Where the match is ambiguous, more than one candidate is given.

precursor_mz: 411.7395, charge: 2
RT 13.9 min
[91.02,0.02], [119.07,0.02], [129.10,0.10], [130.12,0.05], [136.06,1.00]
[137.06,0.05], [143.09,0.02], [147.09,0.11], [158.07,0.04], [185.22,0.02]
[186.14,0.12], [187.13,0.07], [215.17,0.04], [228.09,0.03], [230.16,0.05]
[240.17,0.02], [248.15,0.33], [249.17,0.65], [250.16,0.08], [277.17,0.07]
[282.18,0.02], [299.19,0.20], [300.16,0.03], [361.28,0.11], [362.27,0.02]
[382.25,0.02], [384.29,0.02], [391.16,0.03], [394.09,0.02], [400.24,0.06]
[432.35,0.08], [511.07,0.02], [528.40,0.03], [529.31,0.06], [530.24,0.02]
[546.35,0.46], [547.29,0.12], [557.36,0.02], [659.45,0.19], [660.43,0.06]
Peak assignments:
147.09 → y1+
248.15 → y2+
361.28 → y3+
432.35 → y4+
546.35 → y5+
659.45 → y6+
277.17 → b2+
391.16 → b3+
129.10 → y1-H2O+
230.16 → y2-H2O+
528.40 → y5-H2O+
529.31 → y5-NH3+
557.36 → b5-H2O+
249.17 → a2+
362.27 → y3+ 13C
530.24 → y5-NH3+ 13C
547.29 → y5+ 13C
660.43 → y6+ 13C
Top candidate: YINAITK
P(correct): 99%
Mods: none; Intensity explained: 56%; Backbone bonds with an ion: 6 of 6; Protein: Uncharacterized protein (Ccel_0254, B8I561); Position in protein: 291-297; Species: Ruminiclostridium cellulolyticum; Neutral mass: 821.464 Da

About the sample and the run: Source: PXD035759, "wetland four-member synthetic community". A four-species synthetic wetland community (cellulolytic fermenter, sulfate reducer, hydrogenotrophic and acetoclastic methanogens) was grown on cellulose for 7 days, with or without daily sulfate addition, to study cross-feeding and the response to sulfate intrusion. Sample conditions: organism: Ruminiclostridium cellulolyticum + Desulfovibrio vulgaris + Methanospirillum hungatei + Methanosaeta concilii; strain: H10 + Hildenborough + JF-1 + GP6; material: cells (quad-culture cell pellet); medium: modified VM medium with 10 g/L cellulose. Digest: trypsin. Fragmentation: HCD; instrument: LTQ Orbitrap Elite. Fragment masses are of low resolution, good to about 0.5 m/z.